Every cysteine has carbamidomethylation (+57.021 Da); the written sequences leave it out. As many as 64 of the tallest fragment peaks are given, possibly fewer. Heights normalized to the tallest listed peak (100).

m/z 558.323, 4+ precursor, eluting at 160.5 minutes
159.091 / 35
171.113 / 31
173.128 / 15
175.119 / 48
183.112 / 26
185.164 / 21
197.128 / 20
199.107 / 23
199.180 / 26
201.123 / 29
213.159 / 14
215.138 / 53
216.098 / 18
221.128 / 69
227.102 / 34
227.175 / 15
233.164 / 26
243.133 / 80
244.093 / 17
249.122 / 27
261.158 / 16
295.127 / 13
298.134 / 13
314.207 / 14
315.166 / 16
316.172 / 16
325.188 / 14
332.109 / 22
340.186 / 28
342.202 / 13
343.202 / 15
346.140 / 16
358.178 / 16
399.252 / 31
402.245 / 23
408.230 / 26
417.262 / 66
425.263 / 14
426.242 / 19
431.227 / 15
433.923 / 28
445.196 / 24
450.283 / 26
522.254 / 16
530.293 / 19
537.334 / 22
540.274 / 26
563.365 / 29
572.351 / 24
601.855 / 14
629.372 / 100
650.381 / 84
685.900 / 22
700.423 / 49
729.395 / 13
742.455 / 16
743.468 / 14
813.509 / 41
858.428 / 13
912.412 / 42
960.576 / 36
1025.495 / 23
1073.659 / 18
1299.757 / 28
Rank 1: AVLFGTSALAPELFIHIFKR 99%
Matched intensity: 30%; Cleavages seen: 11 of 19; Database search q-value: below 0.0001; From protein: Sideroflexin-4 (Sfxn4, Q925N1); Location: 230-249; Taxon: Mus musculus; Neutral mass: 2229.263 Da; Residues the ladder does not order: A1-V2, L3-L9, F18-K19
Peak labels: 171.113 [b2], 175.119 [y1], 340.186 [internal PEL], 342.202 [y5-NH3 2+], 433.923 [y10 3+], 450.283 [y3], 537.334 [y8 2+], 563.365 [y4], 601.855 [y9 2+], 650.381 [y10 2+], 685.900 [y11 2+], 700.423 [y5], 729.395 [b8-H2O], 813.509 [y6], 960.576 [y7], 1073.659 [y8], 1299.757 [y10]
Looks chimeric with: LLDSELADALGGLLNR [z=3] - 227.175 [b2], 402.245 [y3], 572.351 [y5], 629.372 [y6], 742.455 [y7]

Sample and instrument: The biological source of the sample is Mus musculus. Sample conditions: genotype: wild type. Enzyme: trypsin. Fragmentation was carried out by HCD, with Q Exactive Plus as the instrument.